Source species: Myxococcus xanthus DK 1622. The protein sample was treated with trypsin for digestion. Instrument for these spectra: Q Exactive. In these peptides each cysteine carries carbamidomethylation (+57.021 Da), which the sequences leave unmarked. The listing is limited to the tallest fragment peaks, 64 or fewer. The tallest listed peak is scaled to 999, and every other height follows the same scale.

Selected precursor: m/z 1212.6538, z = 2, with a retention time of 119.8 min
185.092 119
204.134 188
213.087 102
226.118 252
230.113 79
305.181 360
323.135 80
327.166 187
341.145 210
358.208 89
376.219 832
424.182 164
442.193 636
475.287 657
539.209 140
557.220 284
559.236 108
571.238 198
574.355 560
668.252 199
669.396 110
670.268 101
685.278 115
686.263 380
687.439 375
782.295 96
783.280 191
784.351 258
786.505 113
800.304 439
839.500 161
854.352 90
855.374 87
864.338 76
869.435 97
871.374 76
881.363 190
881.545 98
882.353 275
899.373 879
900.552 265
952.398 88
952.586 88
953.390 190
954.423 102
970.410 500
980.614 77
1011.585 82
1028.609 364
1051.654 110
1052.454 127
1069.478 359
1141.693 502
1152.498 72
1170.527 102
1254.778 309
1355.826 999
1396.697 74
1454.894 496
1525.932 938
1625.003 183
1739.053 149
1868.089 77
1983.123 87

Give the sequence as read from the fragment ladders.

Precursor record: m/z 1212.6538 | charge 2+ | neutral mass 2423.293 Da.

y ions: C-terminus first, starting mass water plus a proton (19.018):
y2 204.134: +185.116 = a gap (could be G + K, in either order)
y3 305.181: +101.047 = T
y4 376.219: +71.038 = A
y5 475.287: +99.068 = V
y6 574.355: +99.068 = V
y7 687.439: +113.084 = L/I
y8 786.505: +99.066 = V
y9 900.552: +114.047 = N
y10 1028.609: +128.057 = Q
y11 1141.693: +113.084 = L/I
y12 1254.778: +113.085 = L/I
y13 1355.826: +101.048 = T
y14 1454.894: +99.068 = V
y15 1525.932: +71.038 = A
y16 1625.003: +99.071 = V
y17 1739.053: +114.050 = N
y18 1868.089: +129.036 = E
y19 1983.123: +115.034 = D
Subtract the last y ion from the whole peptide (MH+): 441.18 = an open gap

b series, N-terminal residue first, counted from a proton (1.007):
b2 213.087: +212.080 = a gap (could be D + P, in either order)
b3 341.145: +128.058 = Q
b4 442.193: +101.048 = T
b5 557.220: +115.027 = D
b6 686.263: +129.043 = E
b7 800.304: +114.041 = N
b8 899.373: +99.069 = V
b9 970.410: +71.037 = A
b10 1069.478: +99.068 = V
b11 1170.527: +101.049 = T
b13 1396.697: +226.170 = tentatively L/I + L/I

Together the steps give {212.080}QTDENVAVTLLQNVLVVAT{185.116}, with each open stretch written as its mass. Each L may be isoleucine.

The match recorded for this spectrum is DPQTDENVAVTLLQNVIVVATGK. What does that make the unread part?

- DP: calculated 212.080, observed 212.080
- GK: calculated 185.116, observed 185.116
Peptide mass: 2423.291 Da (calculated).

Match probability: 99%
Fragment assignments: 1355.826: y13; 1525.932: y15; 899.373: b8; 376.219: y4; 475.287: y5; 442.193: b4; 574.355: y6; 1141.693: y11; 970.410: b9; 1454.894: y14; 800.304: b7; 686.263: b6; 687.439: y7; 1028.609: y10; 305.181: y3; 1069.478: b10; 1254.778: y12; 557.220: b5; 882.353: b8-NH3; 900.552: y9; 226.118: internal-PQ; 341.145: b3; 668.252: b6-H2O; 571.238: internal-PQTDE; 783.280: b7-NH3; 953.390: b9-NH3; 881.363: b8-H2O; 204.134: y2; 327.166: internal-PQT; 1625.003: y16; 424.182: b4-H2O; 1739.053: y17; 539.209: b5-H2O; 1052.454: b10-NH3; 185.092: a2; 685.278: internal-PQTDEN; 786.505: y8; 1170.527: b11; 213.087: b2; 782.295: b7-H2O; 358.208: y4-H2O; 952.398: b9-H2O; 1983.123: y19; 1011.585: y10-NH3; 323.135: b3-H2O; 230.113: internal-QT; 1868.089: y18; 871.374: a8; 1396.697: b13